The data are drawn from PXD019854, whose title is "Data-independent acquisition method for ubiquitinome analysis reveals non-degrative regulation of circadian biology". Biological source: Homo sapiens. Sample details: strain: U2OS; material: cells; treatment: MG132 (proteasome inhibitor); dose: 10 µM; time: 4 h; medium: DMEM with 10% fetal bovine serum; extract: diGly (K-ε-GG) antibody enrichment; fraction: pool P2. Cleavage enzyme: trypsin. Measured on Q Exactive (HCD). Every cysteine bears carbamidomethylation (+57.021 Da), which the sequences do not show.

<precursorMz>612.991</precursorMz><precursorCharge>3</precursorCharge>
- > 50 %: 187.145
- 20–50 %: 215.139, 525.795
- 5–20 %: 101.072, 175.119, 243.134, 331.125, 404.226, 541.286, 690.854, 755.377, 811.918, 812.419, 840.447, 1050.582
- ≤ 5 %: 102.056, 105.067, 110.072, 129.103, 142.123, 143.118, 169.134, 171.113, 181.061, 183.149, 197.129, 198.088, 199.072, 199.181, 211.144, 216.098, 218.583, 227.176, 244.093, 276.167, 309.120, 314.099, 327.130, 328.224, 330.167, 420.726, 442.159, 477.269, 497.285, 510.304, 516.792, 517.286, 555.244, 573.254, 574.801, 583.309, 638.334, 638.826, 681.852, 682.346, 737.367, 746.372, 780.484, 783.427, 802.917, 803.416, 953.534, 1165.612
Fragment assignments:
  175.119 y1 +R
  276.167 y2 +T
  404.226 y3 +Q
  541.286 y4 +H
  783.427 y5 +K[GG]
  840.447 y6 +G
  420.726 y6++
  953.534 y7 +L
  477.269 y7++
  1050.582 y8 +P
  525.795 y8++
  1165.612 y9 +D
  583.309 y9++
  690.854 y11++ +SQ
  755.377 y12++ +E
  811.918 y13++ +L
  215.139 b2 +TI
  328.224 b3 +L
  516.792 y8-H2O++
  517.286 y8-NH3++
  574.801 y9-NH3++
  638.334 y10-H2O++
  638.826 y10-NH3++
  681.852 y11-H2O++
  682.346 y11-NH3++
  746.372 y12-H2O++
  802.917 y13-H2O++
  197.129 b2-H2O
  187.145 a2
  143.118 int(LG-CO)
  171.113 int(LG)
  183.149 int(PL-CO)
  198.088 int(SQ-H2O)
  199.181 int(IL-CO)
  211.144 int(PL)
  216.098 int(SQ)
  227.176 int(IL)
  243.134 int(LE)
  244.093 int(QD)
  330.167 int(LES)
  331.125 int(SQD)
  510.304 int(PLGK[GG])
  101.072 imm(Q)
  102.056 imm(E)
  110.072 imm(H)
  803.416 y13-H2O++ M+1
  812.419 y13++ M+1
Assignment: TILESQDPLGK[GG]HQTR
Assignment confidence: 0.99
Other contenders: none
Modifications: a diglycine remnant of ubiquitin on K11; Molecular formula: C77H129N25O27; Calculated mass: 1835.9490 Da; Explained intensity: 92%; Bonds covered: 12 of 14; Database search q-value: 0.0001; Taxon: Homo sapiens; Measured neutral mass: 1835.951 Da; Residues whose order the peaks leave open: T1-I2, S5-Q6